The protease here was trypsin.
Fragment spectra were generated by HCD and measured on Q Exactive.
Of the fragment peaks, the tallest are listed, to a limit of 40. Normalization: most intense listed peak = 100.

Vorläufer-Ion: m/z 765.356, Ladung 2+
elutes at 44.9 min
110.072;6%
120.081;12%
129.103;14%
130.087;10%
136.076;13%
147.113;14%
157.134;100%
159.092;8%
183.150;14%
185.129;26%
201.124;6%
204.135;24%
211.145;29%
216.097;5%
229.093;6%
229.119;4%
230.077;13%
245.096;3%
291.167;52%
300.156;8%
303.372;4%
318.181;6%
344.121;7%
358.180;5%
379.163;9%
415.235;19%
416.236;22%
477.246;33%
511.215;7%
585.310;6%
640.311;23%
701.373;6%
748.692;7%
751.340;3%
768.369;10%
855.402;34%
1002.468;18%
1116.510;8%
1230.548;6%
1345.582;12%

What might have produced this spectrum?
AIDNNFSQYWSGK
ID confidence: 99%

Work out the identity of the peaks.
ion	m/z
a2	157.134
y3	291.167
y7	855.402
y4	477.246
b2	185.129
y2	204.135
y5	640.311
y8	1002.468
y1-H2O	129.103
y1	147.113
int. DN	230.077
Y immonium	136.076
F immonium	120.081
y11	1345.582
y1-NH3	130.087
y6	768.369
int. SQY	379.163
y9	1116.510
b3	300.156
W immonium	159.092
int. DNN	344.121
b5-NH3	511.215
int. ID-CO	201.124
y10	1230.548
int. NN	229.093
int. SQ	216.097
int. ID	229.119
y6-NH3	751.340

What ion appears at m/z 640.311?
The m/z 640.311 peak is y5, meaning the last 5 residues (YWSGK), charge 1+.